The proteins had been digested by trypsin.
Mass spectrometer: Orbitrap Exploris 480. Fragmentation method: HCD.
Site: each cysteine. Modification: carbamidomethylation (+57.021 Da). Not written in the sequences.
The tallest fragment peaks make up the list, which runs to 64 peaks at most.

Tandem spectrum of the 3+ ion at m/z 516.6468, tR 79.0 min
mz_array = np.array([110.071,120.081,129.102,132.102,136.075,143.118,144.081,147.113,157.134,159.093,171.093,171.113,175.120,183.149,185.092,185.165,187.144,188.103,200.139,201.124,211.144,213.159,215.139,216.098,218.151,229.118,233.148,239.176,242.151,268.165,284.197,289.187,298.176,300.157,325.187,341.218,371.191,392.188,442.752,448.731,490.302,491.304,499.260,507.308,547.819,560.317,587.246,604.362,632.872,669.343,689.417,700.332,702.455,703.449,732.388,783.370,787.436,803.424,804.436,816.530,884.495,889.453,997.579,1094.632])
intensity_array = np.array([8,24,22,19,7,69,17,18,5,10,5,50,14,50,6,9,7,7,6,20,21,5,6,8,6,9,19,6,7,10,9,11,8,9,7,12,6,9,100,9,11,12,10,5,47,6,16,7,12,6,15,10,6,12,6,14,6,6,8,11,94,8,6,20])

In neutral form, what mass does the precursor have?
1546.919 Da. Working: subtract the proton mass 1.00728 from the m/z, then multiply by 3.

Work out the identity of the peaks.
m/z 143.12: a2
m/z 171.11: b2
m/z 175.12: y1
m/z 183.15: int LP-CO
m/z 185.17: int VL-CO
m/z 211.14: int LP
m/z 213.16: int VL
m/z 268.17: int GLP
m/z 284.20: b3
m/z 325.19: int IPN
m/z 341.22: b4
m/z 442.75: y7²⁺
m/z 547.82: y9²⁺
m/z 560.32: y4
m/z 604.36: y10²⁺
m/z 632.87: y11²⁺
m/z 689.42: y12²⁺
m/z 787.44: y6
m/z 884.50: y7
m/z 997.58: y8
m/z 1094.63: y9

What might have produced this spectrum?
{"AVLGLPIPNIKQER": "99%"}

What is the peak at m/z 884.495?
m/z 884.495 is assigned as y7, that is, the last 7 residues (PNIKQER), charge 1+.